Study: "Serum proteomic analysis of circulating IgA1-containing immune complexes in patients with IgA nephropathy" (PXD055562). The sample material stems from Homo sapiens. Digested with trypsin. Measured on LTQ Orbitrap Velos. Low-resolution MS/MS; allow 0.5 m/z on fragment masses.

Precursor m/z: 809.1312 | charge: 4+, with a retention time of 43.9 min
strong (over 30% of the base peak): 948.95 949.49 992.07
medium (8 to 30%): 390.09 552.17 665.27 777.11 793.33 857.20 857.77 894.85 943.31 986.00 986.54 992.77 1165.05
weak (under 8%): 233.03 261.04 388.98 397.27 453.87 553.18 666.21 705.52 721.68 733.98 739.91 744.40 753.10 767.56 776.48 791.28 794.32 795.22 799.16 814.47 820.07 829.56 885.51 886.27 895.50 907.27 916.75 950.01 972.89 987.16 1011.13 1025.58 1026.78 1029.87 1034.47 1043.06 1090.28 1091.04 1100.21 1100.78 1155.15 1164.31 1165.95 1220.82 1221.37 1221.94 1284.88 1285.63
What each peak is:
m/z 233.03: a2
m/z 261.04: b2
m/z 390.09: b3
m/z 397.27: y7^2
m/z 453.87: y8^2
m/z 552.17: y5
m/z 665.27: y6
m/z 793.33: y7
m/z 794.32: y7+i
m/z 857.20: b21^3
m/z 894.85: b22^3
m/z 948.95: y24^3
m/z 992.07: y25^3
m/z 1034.47: y9
Match: FLEPFDIDDHQQVHCPYDQLQIYANGK, 99%
Mods: none
Elemental formula: C146H209N37O45S
Calculated mass: 3232.4924 Da
Mass error: +1.0 ppm
Backbone bonds with an ion: 7 of 26
Taxon: Homo sapiens
Observed mass: 3232.496 Da